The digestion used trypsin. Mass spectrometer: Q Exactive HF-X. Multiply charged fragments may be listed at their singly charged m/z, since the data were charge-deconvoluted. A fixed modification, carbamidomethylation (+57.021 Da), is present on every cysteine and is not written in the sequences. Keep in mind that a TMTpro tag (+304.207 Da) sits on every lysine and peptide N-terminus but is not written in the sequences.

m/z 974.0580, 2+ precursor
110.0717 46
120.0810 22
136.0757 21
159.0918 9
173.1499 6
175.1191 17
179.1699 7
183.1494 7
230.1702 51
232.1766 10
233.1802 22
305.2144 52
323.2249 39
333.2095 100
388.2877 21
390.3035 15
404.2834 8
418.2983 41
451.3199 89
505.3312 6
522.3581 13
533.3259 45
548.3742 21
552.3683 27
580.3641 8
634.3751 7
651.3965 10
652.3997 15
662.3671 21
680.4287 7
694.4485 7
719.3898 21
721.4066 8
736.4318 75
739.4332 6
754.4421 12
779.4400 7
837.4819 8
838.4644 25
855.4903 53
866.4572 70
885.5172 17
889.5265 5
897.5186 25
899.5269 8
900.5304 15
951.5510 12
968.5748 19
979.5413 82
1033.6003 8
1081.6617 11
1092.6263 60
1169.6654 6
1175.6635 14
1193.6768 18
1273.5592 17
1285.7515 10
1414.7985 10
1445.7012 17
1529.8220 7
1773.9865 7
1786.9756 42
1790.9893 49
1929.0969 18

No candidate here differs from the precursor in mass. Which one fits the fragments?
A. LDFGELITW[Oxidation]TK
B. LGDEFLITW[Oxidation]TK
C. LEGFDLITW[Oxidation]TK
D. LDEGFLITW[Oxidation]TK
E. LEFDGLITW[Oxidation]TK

Chosen: D (LDEGFLITW[Oxidation]TK). The matched b and y ions number 15 for A, 13 for B, 12 for C, 17 for D and 12 for E.

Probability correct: 90%
Fragment assignments: 451.3199 -> y1, 552.3683 -> y2, 754.4421 -> y3, 855.4903 -> y4, 968.5748 -> y5, 1081.6617 -> y6, 1285.7515 -> y8, 1414.7985 -> y9, 1529.8220 -> y10, 418.2983 -> b1, 533.3259 -> b2, 662.3671 -> b3, 719.3898 -> b4, 866.4572 -> b5, 979.5413 -> b6, 1092.6263 -> b7, 1193.6768 -> b8, 736.4318 -> y3-18, 837.4819 -> y4-18, 838.4644 -> y4-17, 951.5510 -> y5-17, 1175.6635 -> b8-18, 390.3035 -> a1, 505.3312 -> a2, 634.3751 -> a3, 120.0810 -> imm(F), 159.0918 -> imm(W), 305.2144 -> tag ion